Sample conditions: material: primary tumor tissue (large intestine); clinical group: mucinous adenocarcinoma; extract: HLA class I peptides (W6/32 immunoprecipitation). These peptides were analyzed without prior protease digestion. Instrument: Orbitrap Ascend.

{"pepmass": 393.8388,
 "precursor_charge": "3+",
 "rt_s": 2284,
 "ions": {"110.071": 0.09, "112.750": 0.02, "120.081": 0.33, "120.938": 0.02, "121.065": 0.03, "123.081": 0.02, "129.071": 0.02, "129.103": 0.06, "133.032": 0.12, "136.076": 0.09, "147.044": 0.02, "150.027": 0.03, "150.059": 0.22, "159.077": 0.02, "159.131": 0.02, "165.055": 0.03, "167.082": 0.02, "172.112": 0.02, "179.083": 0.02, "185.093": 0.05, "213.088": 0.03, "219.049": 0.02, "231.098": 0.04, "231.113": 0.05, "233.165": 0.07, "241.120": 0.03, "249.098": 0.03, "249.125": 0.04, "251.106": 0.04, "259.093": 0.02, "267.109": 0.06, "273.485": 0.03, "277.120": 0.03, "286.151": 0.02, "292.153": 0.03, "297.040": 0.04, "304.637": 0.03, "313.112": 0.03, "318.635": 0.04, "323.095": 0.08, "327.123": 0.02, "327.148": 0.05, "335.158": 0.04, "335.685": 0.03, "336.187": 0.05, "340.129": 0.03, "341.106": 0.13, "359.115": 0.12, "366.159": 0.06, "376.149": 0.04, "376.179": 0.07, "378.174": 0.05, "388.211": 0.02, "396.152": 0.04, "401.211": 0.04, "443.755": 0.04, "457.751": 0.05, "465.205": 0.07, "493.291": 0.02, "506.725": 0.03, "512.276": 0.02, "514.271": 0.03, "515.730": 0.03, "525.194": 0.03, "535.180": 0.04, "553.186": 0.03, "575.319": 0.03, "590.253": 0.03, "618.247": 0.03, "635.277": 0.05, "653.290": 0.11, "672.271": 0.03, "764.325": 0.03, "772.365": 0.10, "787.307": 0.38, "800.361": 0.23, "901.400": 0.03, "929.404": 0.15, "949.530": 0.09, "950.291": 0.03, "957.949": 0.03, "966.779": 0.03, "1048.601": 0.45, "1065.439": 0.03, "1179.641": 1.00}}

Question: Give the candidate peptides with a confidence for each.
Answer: KEHEEFETM
How sure: 98%

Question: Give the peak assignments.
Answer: H immonium = 110.071; F immonium = 120.081; b2-NH3++ = 121.065; y1 = 150.059; b2-NH3 = 241.120; y2 = 251.106; b5-NH3++ = 318.635; b5++ = 327.148; b3-NH3 = 378.174; EHE internal = 396.152; b7++ = 465.205; b8-H2O++ = 506.725; b8++ = 515.730; EHEE internal = 525.194; prec++ = 590.253; b5-H2O = 635.277; b5 = 653.290; a6 = 772.365; b6 = 800.361; b7 = 929.404

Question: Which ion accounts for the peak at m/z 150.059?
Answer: m/z 150.059 represents y1, namely the last residue (M), charge 1+.

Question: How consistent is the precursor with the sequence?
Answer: The m/z calculates to 393.8377, so the error is +2.7 ppm.

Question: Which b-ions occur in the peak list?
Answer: b5, b6, b7 and b8.